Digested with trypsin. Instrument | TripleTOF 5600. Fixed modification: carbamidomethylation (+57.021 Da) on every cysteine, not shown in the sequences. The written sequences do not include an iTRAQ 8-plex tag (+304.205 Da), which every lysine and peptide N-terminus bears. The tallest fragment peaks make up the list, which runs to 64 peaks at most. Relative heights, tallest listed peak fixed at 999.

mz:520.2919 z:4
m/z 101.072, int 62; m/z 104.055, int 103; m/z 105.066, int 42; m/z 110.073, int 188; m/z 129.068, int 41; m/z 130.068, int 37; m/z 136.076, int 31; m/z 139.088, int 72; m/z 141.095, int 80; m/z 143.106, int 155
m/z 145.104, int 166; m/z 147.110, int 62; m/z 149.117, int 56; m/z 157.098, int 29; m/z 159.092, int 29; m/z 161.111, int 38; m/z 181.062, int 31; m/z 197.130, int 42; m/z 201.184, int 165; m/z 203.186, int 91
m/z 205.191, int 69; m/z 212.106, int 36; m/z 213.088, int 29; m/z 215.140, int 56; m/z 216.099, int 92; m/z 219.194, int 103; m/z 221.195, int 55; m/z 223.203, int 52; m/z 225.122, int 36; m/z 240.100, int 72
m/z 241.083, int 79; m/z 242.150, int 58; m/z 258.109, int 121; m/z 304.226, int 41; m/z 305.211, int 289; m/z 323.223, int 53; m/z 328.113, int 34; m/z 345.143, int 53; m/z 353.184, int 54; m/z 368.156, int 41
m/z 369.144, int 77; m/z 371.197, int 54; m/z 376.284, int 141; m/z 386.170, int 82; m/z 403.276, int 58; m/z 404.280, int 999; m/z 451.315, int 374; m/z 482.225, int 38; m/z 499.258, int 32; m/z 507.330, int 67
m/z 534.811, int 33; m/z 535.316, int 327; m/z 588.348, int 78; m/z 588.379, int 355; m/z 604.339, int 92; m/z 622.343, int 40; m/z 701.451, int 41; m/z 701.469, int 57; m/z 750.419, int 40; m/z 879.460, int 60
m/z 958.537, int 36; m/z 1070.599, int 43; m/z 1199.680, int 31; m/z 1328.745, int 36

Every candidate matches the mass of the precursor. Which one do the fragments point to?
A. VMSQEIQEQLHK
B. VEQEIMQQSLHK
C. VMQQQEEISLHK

Candidate A.

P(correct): 99%
Assignments: 404.280 b1 | 451.315 y1 | 588.379 y2 | 535.316 b2 | 305.211 intact tag | 110.073 immonium H | 376.284 a1 | 258.109 internal QE | 104.055 immonium M | 604.339 b3-H2O | 216.099 internal SQ | 240.100 internal QE-H2O | 507.330 a2 | 101.072 immonium Q | 879.460 b5 | 242.150 internal IQ | 701.469 y3 | 750.419 b4 | 622.343 b3 | 1328.745 y8 | 534.811 y6-H2O++